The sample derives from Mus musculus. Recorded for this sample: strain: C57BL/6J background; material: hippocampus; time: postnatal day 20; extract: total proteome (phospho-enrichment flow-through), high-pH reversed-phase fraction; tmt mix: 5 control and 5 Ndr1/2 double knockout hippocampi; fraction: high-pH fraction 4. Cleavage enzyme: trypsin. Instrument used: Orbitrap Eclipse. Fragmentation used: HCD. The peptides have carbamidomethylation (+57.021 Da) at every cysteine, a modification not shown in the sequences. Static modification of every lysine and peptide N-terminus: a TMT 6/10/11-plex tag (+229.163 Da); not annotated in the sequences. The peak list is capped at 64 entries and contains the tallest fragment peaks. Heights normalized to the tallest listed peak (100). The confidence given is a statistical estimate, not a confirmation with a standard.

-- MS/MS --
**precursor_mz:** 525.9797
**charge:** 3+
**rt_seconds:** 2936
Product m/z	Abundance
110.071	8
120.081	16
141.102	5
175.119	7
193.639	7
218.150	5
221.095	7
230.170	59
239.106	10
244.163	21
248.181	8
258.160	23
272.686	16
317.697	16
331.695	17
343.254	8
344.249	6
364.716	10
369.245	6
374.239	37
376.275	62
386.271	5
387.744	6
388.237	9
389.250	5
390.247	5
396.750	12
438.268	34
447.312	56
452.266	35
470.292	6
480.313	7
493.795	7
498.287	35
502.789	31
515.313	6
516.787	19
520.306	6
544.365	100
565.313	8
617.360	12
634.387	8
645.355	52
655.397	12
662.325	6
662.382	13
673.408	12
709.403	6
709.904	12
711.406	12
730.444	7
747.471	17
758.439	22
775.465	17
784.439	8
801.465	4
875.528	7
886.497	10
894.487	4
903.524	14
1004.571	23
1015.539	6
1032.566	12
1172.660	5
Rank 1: REFIQEPAK [0.99]
Modified residues: only the fixed ones
Calculated monoisotopic mass: 1574.9186 Da
Error: -0.9 ppm
From protein: Protein arginine N-methyltransferase 5 (Prmt5, Q8CIG8)
Protein positions: 52-60
Species: Mus musculus
Stretches of unproven order: none
Peak identities: y1 = 376.275; y2 = 447.312; y3 = 544.365; y3^2+ = 272.686; y4 = 673.408; y5 = 801.465; b1 = 386.271; b1^2+ = 193.639; b2 = 515.313; b2^2+ = 258.160; b3 = 662.382; b3^2+ = 331.695; b4 = 775.465; b4^2+ = 388.237; b5 = 903.524; b5^2+ = 452.266; b6 = 1032.566; b6^2+ = 516.787; b7^2+ = 565.313; y4-H2O = 655.397; y5-NH3 = 784.439; y8-H2O = 1172.660; b2-NH3 = 498.287; b3-NH3 = 645.355; b4-NH3 = 758.439; b5-NH3 = 886.497; b6-NH3 = 1015.539; a3 = 634.387; a4 = 747.471; a5 = 875.528; a6 = 1004.571; prec-NH3^3+ = 520.306; F immonium = 120.081; intact tag = 230.170